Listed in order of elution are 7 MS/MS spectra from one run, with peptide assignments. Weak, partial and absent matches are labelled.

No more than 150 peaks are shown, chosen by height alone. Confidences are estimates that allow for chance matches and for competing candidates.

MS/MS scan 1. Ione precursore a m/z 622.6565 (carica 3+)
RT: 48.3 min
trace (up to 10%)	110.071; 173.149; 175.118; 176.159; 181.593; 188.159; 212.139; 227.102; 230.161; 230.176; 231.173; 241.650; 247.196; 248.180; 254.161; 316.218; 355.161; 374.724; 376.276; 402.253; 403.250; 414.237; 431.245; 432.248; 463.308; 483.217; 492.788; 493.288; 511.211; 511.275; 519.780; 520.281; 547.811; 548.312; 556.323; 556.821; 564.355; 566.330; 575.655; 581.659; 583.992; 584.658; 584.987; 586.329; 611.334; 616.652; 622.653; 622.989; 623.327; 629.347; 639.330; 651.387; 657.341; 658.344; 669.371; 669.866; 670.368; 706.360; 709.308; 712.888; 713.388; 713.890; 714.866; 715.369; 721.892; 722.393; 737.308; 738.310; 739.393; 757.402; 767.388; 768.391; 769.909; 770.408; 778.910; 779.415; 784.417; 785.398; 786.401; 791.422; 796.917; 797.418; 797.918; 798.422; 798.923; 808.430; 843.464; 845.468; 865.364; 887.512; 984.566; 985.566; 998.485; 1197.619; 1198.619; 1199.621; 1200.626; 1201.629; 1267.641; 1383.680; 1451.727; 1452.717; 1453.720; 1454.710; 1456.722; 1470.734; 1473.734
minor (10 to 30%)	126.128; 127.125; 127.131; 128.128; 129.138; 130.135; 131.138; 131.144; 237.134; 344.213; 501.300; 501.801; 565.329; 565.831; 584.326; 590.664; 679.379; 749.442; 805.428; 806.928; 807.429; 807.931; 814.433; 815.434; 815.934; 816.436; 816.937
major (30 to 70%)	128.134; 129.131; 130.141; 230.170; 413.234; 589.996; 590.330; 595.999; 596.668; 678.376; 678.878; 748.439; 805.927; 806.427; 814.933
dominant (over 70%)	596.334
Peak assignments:
376.276,y1
463.308,y2
564.355,y3
651.387,y4
748.439,y5
374.724,y5 2+
501.300,y7 2+
565.329,y8 2+
678.376,y10 2+
344.213,b1
511.211,b2
737.308,b4
865.364,b5
887.512,y6-NH3
984.566,y7-NH3
492.788,y7-NH3 2+
556.323,y8-H2O 2+
556.821,y8-NH3 2+
669.371,y10-H2O 2+
669.866,y10-NH3 2+
712.888,y11-H3PO4 2+
413.234,b2-H3PO4
639.330,b4-H3PO4
767.388,b5-H3PO4
316.218,a1
483.217,a2
709.308,a4
589.996,parent-H3PO4 3+
616.652,parent-H2O 3+
622.653,parent 3+
355.161,int. PEQ
230.170,cleaved tag
126.128,tag reporter
127.125,tag reporter
127.131,tag reporter
128.128,tag reporter
128.134,tag reporter
129.131,tag reporter
129.138,tag reporter
130.135,tag reporter
130.141,tag reporter
131.138,tag reporter
131.144,tag reporter
231.173,cleaved tag M+1
414.237,b2-H3PO4 M+1
493.288,y7-NH3 2+ M+1
501.801,y7 2+ M+1
565.831,y8 2+ M+1
566.330,y8 2+ M+2
590.330,parent-H3PO4 3+ M+1
590.664,parent-H3PO4 3+ M+2
670.368,y10-NH3 2+ M+1
678.878,y10 2+ M+1
679.379,y10 2+ M+2
713.388,y11-H3PO4 2+ M+1
713.890,y11-H3PO4 2+ M+2
738.310,b4 M+1
749.442,y5 M+1
768.391,b5-H3PO4 M+1
985.566,y7-NH3 M+1
Likeliest peptide: [+229.1629]-NS[+79.9663]PEQPRPSTSK[+229.1629]
Estimated probability: 99%
Chemical formula: C70[13C]8H131N20[15N]2O28P; Mass error: +1.4 ppm; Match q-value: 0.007; Measured neutral mass: 1864.948 Da

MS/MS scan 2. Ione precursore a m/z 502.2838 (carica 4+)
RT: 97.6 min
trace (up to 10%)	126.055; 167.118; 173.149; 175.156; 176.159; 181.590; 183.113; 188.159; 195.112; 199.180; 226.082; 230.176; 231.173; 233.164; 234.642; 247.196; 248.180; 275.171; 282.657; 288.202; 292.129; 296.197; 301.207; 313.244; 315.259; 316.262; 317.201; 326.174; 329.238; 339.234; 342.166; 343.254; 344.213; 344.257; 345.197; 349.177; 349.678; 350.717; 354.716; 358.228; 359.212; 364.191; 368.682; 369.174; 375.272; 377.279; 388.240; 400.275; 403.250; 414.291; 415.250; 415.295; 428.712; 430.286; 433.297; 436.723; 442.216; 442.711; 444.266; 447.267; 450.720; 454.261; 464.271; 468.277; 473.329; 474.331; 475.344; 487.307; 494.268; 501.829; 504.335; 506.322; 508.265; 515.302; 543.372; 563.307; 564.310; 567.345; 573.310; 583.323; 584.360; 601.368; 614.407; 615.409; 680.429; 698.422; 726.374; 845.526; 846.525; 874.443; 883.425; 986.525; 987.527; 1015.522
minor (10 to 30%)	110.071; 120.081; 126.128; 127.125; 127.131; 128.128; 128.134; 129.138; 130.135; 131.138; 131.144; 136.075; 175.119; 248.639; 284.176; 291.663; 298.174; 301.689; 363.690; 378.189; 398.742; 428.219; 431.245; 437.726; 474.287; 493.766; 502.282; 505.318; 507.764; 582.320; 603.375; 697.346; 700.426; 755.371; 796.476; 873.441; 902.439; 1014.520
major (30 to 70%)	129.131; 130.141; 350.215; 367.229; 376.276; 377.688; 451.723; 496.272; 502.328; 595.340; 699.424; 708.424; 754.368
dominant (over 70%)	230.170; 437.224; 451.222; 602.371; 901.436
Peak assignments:
376.276,y1
505.318,y2
602.371,y3
301.689,y3 2+
699.424,y4
350.215,y4 2+
796.476,y5
398.742,y5 2+
447.267,y6 2+
367.229,b1
454.261,b2
582.320,b3
291.663,b3 2+
697.346,b4
349.177,b4 2+
754.368,b5
377.688,b5 2+
901.436,b6
451.222,b6 2+
1014.520,b7
507.764,b7 2+
487.307,y2-H2O
584.360,y3-H2O
282.657,b3-H2O 2+
368.682,b5-H2O 2+
369.174,b5-NH3 2+
883.425,b6-H2O
442.216,b6-H2O 2+
442.711,b6-NH3 2+
339.234,a1
726.374,a5
873.441,a6
986.525,a7
502.282,parent 4+
167.118,int. PP-CO
195.112,int. PP
110.071,imm. H
120.081,imm. F
230.170,cleaved tag
126.128,tag reporter
127.125,tag reporter
127.131,tag reporter
128.128,tag reporter
128.134,tag reporter
129.131,tag reporter
129.138,tag reporter
130.135,tag reporter
130.141,tag reporter
131.138,tag reporter
131.144,tag reporter
231.173,cleaved tag M+1
349.678,b4 2+ M+1
350.717,y4 2+ M+1
377.279,y1 M+1
378.189,b5 2+ M+1
451.723,b6 2+ M+1
506.322,y2 M+1
508.265,b7 2+ M+1
583.323,b3 M+1
603.375,y3 M+1
700.426,y4 M+1
755.371,b5 M+1
874.443,a6 M+1
902.439,b6 M+1
987.527,a7 M+1
1015.522,b7 M+1
Likeliest peptide: [+229.1629]-HSQN[+0.9840]GFIVPPPPEK[+229.1629]
Estimated probability: 99%
Chemical formula: C87[13C]8H146N20[15N]2O25; Mass error: +1.1 ppm; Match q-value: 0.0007; Measured neutral mass: 2005.106 Da

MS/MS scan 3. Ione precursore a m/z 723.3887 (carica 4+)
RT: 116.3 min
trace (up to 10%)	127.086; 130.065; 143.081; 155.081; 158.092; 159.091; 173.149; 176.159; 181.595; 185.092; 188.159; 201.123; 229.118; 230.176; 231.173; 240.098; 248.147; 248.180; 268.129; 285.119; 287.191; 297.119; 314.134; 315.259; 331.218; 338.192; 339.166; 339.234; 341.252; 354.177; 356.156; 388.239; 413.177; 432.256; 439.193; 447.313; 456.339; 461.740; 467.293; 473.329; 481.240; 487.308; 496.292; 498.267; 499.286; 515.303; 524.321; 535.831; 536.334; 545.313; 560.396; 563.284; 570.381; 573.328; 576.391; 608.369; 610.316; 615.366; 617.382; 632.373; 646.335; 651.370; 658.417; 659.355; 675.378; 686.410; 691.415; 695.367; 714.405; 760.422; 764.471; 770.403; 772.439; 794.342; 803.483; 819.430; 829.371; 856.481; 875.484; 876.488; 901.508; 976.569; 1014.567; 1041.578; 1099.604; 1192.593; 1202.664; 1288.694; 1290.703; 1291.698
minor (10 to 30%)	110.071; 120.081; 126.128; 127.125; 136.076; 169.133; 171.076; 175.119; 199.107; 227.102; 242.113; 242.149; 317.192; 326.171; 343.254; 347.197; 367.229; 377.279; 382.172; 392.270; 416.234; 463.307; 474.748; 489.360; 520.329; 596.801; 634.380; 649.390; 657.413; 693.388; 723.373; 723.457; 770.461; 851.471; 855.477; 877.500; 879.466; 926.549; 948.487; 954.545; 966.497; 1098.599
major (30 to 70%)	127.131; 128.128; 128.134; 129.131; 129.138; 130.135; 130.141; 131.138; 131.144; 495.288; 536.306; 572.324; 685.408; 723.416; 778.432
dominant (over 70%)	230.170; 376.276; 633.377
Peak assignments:
376.276,y1
447.313,y2
617.382,y4
770.403,y14 2+
287.191,b1
416.234,b2
515.303,b3
572.324,b4
685.408,b5
855.477,b7
954.545,b8
1041.578,b9
1098.599,b10
770.461,y6-NH3
388.239,a2
487.308,a3
657.413,a5
926.549,a8
242.113,int. SGP
285.119,int. P[+15.9949]GN
356.156,int. NP[+15.9949]GA
413.177,int. P[+15.9949]GANG
230.170,cleaved tag
126.128,tag reporter
127.125,tag reporter
127.131,tag reporter
128.128,tag reporter
128.134,tag reporter
129.131,tag reporter
129.138,tag reporter
130.135,tag reporter
130.141,tag reporter
131.138,tag reporter
131.144,tag reporter
231.173,cleaved tag M+1
377.279,y1 M+1
573.328,b4 M+1
658.417,a5 M+1
686.410,b5 M+1
856.481,b7 M+1
1099.604,b10 M+1
Likeliest peptide: [+229.1629]-GEVGLP[+15.9949]GVSGPVGP[+15.9949]P[+15.9949]GNP[+15.9949]GANGLP[+15.9949]GAK[+229.1629]
Estimated probability: 55%
Next best: [+229.1629]-GEVGLP[+15.9949]GVSGP[+15.9949]VGPP[+15.9949]GNP[+15.9949]GANGLP[+15.9949]GAK[+229.1629] (15%)
Positional isomers that this scan does not fully resolve.
Measured neutral mass: 2889.526 Da

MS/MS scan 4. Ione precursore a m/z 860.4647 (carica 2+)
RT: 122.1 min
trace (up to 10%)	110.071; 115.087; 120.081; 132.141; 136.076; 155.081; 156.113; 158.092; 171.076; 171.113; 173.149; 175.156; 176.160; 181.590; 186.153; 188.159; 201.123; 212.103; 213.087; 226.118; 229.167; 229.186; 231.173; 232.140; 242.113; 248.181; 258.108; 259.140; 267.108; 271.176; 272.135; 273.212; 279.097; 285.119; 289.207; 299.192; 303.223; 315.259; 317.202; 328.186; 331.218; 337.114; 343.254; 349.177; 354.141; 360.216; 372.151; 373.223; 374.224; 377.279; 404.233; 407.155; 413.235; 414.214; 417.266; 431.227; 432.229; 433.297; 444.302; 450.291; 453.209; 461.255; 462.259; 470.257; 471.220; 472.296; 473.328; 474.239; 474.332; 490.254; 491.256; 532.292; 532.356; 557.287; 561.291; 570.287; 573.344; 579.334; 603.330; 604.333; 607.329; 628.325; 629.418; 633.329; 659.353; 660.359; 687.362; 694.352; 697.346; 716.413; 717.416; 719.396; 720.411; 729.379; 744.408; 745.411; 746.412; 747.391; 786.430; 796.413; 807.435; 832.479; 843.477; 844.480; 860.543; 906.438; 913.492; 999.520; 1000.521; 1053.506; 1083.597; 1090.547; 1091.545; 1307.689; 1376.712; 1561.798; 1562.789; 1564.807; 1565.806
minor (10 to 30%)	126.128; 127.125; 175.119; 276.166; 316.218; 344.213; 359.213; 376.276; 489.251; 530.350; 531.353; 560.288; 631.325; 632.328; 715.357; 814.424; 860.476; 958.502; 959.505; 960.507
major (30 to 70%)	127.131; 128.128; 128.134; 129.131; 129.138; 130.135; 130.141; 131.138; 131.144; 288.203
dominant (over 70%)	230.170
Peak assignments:
175.119,y1
288.203,y2
694.352,y6
807.435,y7
1307.689,y13
1376.712,y14
344.213,b1
413.235,b2
470.257,b3
557.287,b4
628.325,b5
715.357,b6
814.424,b7
913.492,b8
1083.597,b10
158.092,y1-NH3
271.176,y2-NH3
697.346,b6-H2O
796.413,b7-H2O
316.218,a1
687.362,a6
786.430,a7
285.119,int. S[-18.0106]GSA
407.155,int. GAYD
136.076,imm. Y
230.170,cleaved tag
126.128,tag reporter
127.125,tag reporter
127.131,tag reporter
128.128,tag reporter
128.134,tag reporter
129.131,tag reporter
129.138,tag reporter
130.135,tag reporter
130.141,tag reporter
131.138,tag reporter
131.144,tag reporter
132.141,tag reporter M+1
231.173,cleaved tag M+1
289.207,y2 M+1
Likeliest peptide: [+229.1629]-NS[-18.0106]GSASVVLGAYDLR
Estimated probability: 90%
Chemical formula: C72[13C]4H123N20[15N]O24; Mass error: -0.3 ppm; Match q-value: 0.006; Measured neutral mass: 1718.915 Da

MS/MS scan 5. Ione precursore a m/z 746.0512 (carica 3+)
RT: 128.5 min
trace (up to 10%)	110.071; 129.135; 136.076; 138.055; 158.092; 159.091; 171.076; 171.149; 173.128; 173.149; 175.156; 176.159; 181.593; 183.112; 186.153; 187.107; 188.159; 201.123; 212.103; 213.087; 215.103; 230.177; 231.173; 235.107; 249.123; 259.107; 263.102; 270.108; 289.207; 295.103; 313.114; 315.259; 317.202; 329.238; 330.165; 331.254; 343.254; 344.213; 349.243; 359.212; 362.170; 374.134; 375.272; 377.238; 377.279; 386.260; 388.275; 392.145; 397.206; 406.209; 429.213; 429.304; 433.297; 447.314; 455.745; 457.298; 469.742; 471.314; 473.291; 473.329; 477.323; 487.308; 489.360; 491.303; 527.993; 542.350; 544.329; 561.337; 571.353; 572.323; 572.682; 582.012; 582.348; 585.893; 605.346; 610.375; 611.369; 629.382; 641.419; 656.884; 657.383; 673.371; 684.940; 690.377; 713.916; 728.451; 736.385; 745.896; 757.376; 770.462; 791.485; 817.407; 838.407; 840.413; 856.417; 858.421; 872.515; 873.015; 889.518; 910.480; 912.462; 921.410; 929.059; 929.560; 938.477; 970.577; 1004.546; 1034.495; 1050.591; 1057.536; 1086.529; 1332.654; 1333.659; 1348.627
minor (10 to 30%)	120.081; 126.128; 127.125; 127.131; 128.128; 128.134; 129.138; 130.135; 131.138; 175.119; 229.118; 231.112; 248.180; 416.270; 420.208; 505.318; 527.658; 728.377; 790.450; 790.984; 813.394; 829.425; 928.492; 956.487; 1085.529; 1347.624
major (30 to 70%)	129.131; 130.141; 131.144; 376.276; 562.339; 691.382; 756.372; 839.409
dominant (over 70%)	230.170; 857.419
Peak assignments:
376.276,y1
505.318,y2
562.339,y3
691.382,y4
790.450,y5
889.518,y6
1004.546,y7
317.202,b1
416.270,b2
473.291,b3
756.372,b6
857.419,b7
956.487,b8
1085.529,b9
1347.624,b11
487.308,y2-H2O
544.329,y3-H2O
673.371,y4-H2O
839.409,b7-H2O
938.477,b8-H2O
289.207,a1
388.275,a2
728.377,a6
829.425,a7
928.492,a8
1057.536,a9
173.128,int. TV-CO
183.112,int. TV-H2O
187.107,int. DV-CO
201.123,int. TV
215.103,int. DV
229.118,int. VE
235.107,int. FD-CO
263.102,int. FD
330.165,int. ETV
362.170,int. FDV
374.134,int. EFD-H2O
392.145,int. EFD
120.081,imm. F
230.170,cleaved tag
126.128,tag reporter
127.125,tag reporter
127.131,tag reporter
128.128,tag reporter
128.134,tag reporter
129.131,tag reporter
129.135,tag reporter
129.138,tag reporter
130.135,tag reporter
130.141,tag reporter
131.138,tag reporter
131.144,tag reporter
231.173,cleaved tag M+1
377.279,y1 M+1
757.376,b6 M+1
840.413,b7-H2O M+1
858.421,b7 M+1
1086.529,b9 M+1
1348.627,b11 M+1
Likeliest peptide: [+229.1629]-SVGD[-18.0106]GETVEFDVVEGEK[+229.1629]
Estimated probability: 65%
Next best: [+229.1629]-SVGDGE[-18.0106]TVEFDVVEGEK[+229.1629] (20%)
Positional isomers that this scan does not fully resolve.
Measured neutral mass: 2235.132 Da

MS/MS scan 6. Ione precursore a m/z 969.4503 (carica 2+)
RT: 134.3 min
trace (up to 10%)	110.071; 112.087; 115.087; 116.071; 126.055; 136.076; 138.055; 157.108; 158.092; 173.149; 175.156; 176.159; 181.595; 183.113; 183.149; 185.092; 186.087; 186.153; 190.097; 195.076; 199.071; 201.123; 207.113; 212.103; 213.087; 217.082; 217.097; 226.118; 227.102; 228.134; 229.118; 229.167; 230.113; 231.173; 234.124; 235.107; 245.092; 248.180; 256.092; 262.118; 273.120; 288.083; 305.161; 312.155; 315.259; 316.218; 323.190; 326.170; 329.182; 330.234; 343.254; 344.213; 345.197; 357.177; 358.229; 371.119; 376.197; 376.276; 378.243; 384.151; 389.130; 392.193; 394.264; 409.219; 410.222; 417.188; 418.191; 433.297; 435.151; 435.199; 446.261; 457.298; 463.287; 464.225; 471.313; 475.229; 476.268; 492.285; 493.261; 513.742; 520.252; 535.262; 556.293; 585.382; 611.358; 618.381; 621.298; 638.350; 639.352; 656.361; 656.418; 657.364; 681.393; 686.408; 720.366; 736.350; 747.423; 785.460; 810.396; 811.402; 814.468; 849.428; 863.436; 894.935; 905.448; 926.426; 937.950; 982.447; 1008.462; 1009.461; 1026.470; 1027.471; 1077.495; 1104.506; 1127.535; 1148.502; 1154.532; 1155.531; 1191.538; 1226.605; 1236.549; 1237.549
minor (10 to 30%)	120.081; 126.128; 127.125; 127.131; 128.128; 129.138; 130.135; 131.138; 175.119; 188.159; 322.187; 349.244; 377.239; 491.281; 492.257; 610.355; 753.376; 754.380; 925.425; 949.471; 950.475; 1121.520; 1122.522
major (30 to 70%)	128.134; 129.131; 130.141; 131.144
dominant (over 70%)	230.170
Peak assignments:
175.119,y1
322.187,y2
409.219,y3
377.239,b1
491.281,b2
638.350,b3
753.376,b4
810.396,b5
925.425,b6
1026.470,b7
1154.532,b8
157.108,y1-H2O
158.092,y1-NH3
305.161,y2-NH3
392.193,y3-NH3
492.257,y4-CH4SO
621.298,y5-CH4SO
720.366,y6-CH4SO
949.471,y8-CH4SO
1121.520,y10-CH4SO
1236.549,y11-CH4SO
736.350,b4-NH3
1008.462,b7-H2O
349.244,a1
463.287,a2
610.355,a3
288.083,int. N[+0.9840]GD
329.182,int. TQV
357.177,int. QVE
389.130,int. N[+0.9840]GDT
435.151,int. FN[+0.9840]GD
112.087,imm. R-NH3
120.081,imm. F
230.170,cleaved tag
126.128,tag reporter
127.125,tag reporter
127.131,tag reporter
128.128,tag reporter
128.134,tag reporter
129.131,tag reporter
129.138,tag reporter
130.135,tag reporter
130.141,tag reporter
131.138,tag reporter
131.144,tag reporter
231.173,cleaved tag M+1
323.190,y2 M+1
378.243,b1 M+1
410.222,y3 M+1
492.285,b2 M+1
493.261,y4-CH4SO M+1
611.358,a3 M+1
639.352,b3 M+1
754.380,b4 M+1
811.402,b5 M+1
926.426,b6 M+1
950.475,y8-CH4SO M+1
1009.461,b7-H2O M+1
1027.471,b7 M+1
1122.522,y10-CH4SO M+1
1155.531,b8 M+1
1237.549,y11-CH4SO M+1
Likeliest peptide: [+229.1629]-FNFN[+0.9840]GDTQVEM[+15.9949]SFR
Estimated probability: 99%
Chemical formula: C82[13C]4H125N20[15N]O28S; Mass error: +1.7 ppm; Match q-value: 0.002; Measured neutral mass: 1936.886 Da

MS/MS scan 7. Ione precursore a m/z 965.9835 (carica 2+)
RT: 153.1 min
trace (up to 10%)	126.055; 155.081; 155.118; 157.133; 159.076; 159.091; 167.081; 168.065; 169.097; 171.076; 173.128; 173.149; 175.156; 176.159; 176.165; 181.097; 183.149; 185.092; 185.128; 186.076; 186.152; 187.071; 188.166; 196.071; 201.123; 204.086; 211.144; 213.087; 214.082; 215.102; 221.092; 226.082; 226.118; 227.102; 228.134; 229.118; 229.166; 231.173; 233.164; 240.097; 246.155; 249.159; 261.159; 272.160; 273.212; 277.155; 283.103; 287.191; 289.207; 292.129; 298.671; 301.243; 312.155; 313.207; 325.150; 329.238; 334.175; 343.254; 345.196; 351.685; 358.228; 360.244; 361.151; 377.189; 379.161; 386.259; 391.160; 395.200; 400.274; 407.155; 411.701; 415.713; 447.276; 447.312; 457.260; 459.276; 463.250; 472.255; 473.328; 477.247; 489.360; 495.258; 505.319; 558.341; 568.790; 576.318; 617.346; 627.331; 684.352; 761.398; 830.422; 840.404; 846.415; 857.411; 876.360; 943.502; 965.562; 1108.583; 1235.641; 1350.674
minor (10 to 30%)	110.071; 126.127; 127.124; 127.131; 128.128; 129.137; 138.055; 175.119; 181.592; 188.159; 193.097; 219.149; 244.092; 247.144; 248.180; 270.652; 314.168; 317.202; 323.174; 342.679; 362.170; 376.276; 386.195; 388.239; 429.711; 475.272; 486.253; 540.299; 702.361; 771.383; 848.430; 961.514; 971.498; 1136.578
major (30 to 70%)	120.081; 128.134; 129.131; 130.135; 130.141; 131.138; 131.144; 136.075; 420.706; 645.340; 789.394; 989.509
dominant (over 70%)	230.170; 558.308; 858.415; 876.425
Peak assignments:
317.202,b1
388.239,b2
475.272,b3
558.308,b4
645.340,b5
702.361,b6
789.394,b7
876.425,b8
989.509,b9
1136.578,b10
1235.641,b11
1350.674,b12
159.076,y2-H2O
272.160,y3-H2O
457.260,b3-H2O
540.299,b4-H2O
627.331,b5-H2O
684.352,b6-H2O
771.383,b7-H2O
858.415,b8-H2O
971.498,b9-H2O
289.207,a1
360.244,a2
447.276,a3
617.346,a5
761.398,a7
848.430,a8
961.514,a9
1108.583,a10
157.133,int. LA-CO
171.076,int. ST[-18.0106]
173.128,int. SI-CO
185.128,int. LA
187.071,int. DA
193.097,int. GY-CO
201.123,int. SI
215.102,int. VD
219.149,int. FV-CO
221.092,int. GY
233.164,int. IF-CO
244.092,int. DAG
247.144,int. FV
249.159,int. YL-CO
261.159,int. IF
277.155,int. YL
292.129,int. AGY
334.175,int. GYL
362.170,int. FVD
407.155,int. DAGY
120.081,imm. F
136.075,imm. Y
230.170,cleaved tag
126.127,tag reporter
127.124,tag reporter
127.131,tag reporter
128.128,tag reporter
128.134,tag reporter
129.131,tag reporter
129.137,tag reporter
130.135,tag reporter
130.141,tag reporter
131.138,tag reporter
131.144,tag reporter
231.173,cleaved tag M+1
Likeliest peptide: [+229.1629]-SAST[-18.0106]SGSSIFVDAGYLAS
Estimated probability: 75%
Next best: [+229.1629]-SAS[-18.0106]TSGSSIFVDAGYLAS (10%)
Positional isomers that this scan does not fully resolve.
Measured neutral mass: 1929.952 Da

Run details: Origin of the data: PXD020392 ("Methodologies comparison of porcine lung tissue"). The origin of the sample is Sus scrofa domesticus. The study compares lung proteomes of control pigs and pigs that breathed hydrogen sulfide, using this as a test case for MS2, SPS-MS3 and real-time-search MS3 acquisition of TMT-labelled peptides. All conditions are pooled in one TMT 11-plex, so each run holds a mix of control and H2S samples and differs only in acquisition method. Conditions of this sample: material: lung tissue; tmt mix: control and hydrogen sulfide inhalation lung samples; fraction: fraction 4. Digestion protease: trypsin. Which instrument and fragmentation? Orbitrap Fusion Lumos and HCD.